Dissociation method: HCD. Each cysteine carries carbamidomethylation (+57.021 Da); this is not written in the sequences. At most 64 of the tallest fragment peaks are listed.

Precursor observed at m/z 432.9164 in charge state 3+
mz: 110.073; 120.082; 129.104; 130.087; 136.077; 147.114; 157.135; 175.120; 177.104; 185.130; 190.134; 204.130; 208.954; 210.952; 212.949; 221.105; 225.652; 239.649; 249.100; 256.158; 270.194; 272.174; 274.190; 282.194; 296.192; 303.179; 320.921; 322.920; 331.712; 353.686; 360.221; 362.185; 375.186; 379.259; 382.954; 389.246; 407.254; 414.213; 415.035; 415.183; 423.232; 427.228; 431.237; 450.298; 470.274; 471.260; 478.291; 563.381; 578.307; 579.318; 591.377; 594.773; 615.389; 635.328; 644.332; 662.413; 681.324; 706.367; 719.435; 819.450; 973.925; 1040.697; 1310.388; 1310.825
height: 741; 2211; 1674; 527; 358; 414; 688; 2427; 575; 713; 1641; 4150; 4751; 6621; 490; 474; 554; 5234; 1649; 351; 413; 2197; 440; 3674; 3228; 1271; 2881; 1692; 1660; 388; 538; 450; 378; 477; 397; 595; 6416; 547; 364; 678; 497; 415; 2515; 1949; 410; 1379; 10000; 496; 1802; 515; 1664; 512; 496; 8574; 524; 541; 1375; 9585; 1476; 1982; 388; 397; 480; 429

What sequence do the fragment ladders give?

Precursor at m/z 432.9164 and 3+, hence neutral mass 1295.727 Da.

y ladder, starting at 19.018 for water plus a proton, read from the C-terminus:
y1 175.120: +156.102 = R
y2 303.179: +128.059 = Q
y3 431.237: +128.058 = Q
y4 578.307: +147.070 = F
y5 635.328: +57.021 = G
y6 706.367: +71.039 = A
y7 819.450: +113.083 = L/I
Delta (MH+ - last y): 477.28 = an unassigned stretch

b ions in order from the N-terminus, measured from a proton (1.007):
b2 270.194: +269.187 = tentatively L/I + R, order unknown
b3 407.254: +137.060 = H
b4 478.291: +71.037 = A
b5 591.377: +113.086 = L/I
b6 662.413: +71.036 = A
b7 719.435: +57.022 = G

That gives [269.187]HALAGFQQR; these steps do not settle the rest. L is written for L/I.

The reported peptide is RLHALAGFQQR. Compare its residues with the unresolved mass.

- RL: calculated 269.185, observed 269.187
Whole peptide: calculated 1295.721 Da, measured 1295.727.

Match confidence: 0.99
What each peak is: 478.291: b4, 706.367: y6, 635.328: y5, 407.254: b3, 239.649: b4++, 204.130: b3++, 296.192: b5++, 431.237: y3, 175.120: y1, 120.082: imm. F, 819.450: y7, 450.298: a4, 578.307: y4, 591.377: b5, 331.712: b6++, 719.435: b7, 303.179: y2, 110.073: imm. H, 185.130: AL internal, 157.135: AL-CO internal, 389.246: b3-H2O, 414.213: y3-NH3, 662.413: b6, 360.221: b7++, 563.381: a5, 379.259: a3, 270.194: b2, 353.686: y6++